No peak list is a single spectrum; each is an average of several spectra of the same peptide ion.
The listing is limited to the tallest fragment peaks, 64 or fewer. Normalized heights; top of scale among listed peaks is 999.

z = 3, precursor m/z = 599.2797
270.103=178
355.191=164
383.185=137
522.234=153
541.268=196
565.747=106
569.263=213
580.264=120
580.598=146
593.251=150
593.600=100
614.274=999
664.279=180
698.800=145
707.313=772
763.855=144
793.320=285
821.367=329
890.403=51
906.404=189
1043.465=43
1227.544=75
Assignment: GPDLWPSHLEASESDR - 99%
PTMs: none | Theoretical neutral mass: 1794.8173 Da
Assignments: 270.103: b3; 355.191: a4; 383.185: b4; 522.234: y9 2+; 541.268: a5; 565.747: y10 2+; 569.263: b5; 580.264: y15 3+; 580.598: y15 3+ 13C; 593.600: precursor-NH3 3+; 614.274: y11 2+; 664.279: y6; 698.800: y12-NH3 2+; 707.313: y12 2+; 763.855: y13 2+; 793.320: y7; 821.367: y14 2+; 890.403: b8; 906.404: y8; 1043.465: y9; 1227.544: y11

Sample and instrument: The analysed material came from Zea mays. Fragmentation | CID.